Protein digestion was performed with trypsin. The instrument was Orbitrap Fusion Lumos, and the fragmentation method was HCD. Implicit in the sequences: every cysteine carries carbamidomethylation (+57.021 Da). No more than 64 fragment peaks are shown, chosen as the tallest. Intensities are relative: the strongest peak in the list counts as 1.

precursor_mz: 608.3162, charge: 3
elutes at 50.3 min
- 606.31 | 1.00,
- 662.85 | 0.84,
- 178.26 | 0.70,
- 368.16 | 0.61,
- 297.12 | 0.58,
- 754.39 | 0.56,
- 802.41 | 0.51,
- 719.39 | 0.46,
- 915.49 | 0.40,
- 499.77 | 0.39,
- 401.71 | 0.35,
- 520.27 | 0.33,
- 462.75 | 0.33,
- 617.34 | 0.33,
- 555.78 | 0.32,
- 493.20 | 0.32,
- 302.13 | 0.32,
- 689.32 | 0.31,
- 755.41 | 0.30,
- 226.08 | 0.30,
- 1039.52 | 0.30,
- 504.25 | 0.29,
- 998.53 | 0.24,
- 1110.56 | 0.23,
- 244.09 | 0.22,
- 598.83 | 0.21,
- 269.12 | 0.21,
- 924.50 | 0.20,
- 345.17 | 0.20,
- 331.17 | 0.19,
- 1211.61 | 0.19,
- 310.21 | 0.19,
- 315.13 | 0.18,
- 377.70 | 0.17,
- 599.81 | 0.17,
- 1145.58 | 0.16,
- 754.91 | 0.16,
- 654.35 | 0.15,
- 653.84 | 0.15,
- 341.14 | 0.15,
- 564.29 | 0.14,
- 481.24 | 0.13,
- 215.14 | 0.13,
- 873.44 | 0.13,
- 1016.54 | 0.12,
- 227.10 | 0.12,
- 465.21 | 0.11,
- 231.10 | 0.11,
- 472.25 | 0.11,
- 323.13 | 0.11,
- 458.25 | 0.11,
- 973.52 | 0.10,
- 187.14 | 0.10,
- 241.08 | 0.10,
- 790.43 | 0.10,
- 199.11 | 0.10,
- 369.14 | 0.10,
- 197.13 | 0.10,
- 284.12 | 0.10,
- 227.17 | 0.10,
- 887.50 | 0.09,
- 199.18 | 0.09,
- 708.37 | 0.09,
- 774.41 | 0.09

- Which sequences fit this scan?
  * ENAALLTAN(deam)GLHLSQNR [very high]

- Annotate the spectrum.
  m/z 187.14: internal-LT-CO
m/z 197.13: internal-LT-H2O
m/z 199.18: internal-LL-CO
m/z 215.14: internal-LT
m/z 226.08: b2-H2O
m/z 227.17: internal-LL
m/z 244.09: b2
m/z 297.12: b3-H2O
m/z 315.13: b3
m/z 368.16: b4-H2O
m/z 369.14: b4-NH3
m/z 377.70: y6++
m/z 462.75: y8++
m/z 481.24: b5-H2O
m/z 504.25: y4
m/z 520.27: y9++
m/z 555.78: y10++
m/z 606.31: y11++
m/z 617.34: y5
m/z 653.84: y12-H2O++
m/z 654.35: y12-H2O++ isotope
m/z 662.85: y12++
m/z 719.39: y13++
m/z 754.39: y6
m/z 754.91: y14++
m/z 790.43: y15++
m/z 924.50: y8
m/z 1039.52: y9
m/z 1110.56: y10
m/z 1211.61: y11